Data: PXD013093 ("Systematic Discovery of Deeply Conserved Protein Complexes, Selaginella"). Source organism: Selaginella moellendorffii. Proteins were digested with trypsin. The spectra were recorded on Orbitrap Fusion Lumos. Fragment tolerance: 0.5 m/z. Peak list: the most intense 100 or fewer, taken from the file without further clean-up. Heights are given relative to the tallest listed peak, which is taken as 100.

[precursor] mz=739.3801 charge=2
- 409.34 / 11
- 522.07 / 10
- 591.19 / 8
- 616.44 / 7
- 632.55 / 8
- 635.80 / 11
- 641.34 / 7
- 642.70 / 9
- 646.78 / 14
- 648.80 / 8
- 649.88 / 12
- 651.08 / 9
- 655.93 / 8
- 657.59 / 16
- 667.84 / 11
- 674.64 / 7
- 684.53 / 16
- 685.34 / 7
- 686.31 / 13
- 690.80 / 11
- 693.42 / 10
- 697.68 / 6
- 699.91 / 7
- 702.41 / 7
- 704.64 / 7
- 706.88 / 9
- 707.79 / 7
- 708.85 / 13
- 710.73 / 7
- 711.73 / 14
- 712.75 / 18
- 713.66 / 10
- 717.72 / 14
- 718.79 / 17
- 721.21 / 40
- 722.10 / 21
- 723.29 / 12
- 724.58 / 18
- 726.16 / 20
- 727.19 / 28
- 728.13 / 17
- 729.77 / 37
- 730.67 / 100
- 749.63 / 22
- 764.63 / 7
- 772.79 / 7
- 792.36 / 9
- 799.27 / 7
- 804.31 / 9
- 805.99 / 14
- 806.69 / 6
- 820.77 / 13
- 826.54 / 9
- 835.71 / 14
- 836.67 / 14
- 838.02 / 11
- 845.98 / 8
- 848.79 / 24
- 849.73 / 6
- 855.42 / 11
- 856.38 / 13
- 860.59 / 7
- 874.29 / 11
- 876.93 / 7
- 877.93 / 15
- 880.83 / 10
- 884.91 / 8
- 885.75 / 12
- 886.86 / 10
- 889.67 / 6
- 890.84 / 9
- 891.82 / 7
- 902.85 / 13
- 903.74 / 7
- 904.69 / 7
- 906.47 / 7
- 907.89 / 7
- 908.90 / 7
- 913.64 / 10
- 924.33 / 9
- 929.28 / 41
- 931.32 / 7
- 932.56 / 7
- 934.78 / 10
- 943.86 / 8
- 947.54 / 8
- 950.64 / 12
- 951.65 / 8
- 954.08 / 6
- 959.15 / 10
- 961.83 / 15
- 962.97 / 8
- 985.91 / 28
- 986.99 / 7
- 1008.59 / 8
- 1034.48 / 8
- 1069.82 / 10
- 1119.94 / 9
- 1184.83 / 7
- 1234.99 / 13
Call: DQDGTLVNLLDFK [99%]
PTMs: none | Formula: C65H104N16O23 | Monoisotopic mass: 1476.7460 Da | Precursor mass error: -0.3 ppm | Bonds covered: 7 of 12 | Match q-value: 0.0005 | Precursor neutral mass: 1476.746 Da
Ion assignments: {"409.34": "y3", "749.63": "y6", "848.79": "y7", "961.83": "y8", "1119.94": "y10", "1234.99": "y11", "729.77": "b7", "1069.82": "b10", "1184.83": "b11", "943.86": "y8-H2O", "826.54": "b8-NH3", "730.67": "precursor-H2O^2", "849.73": "y7 iso1", "962.97": "y8 iso1"}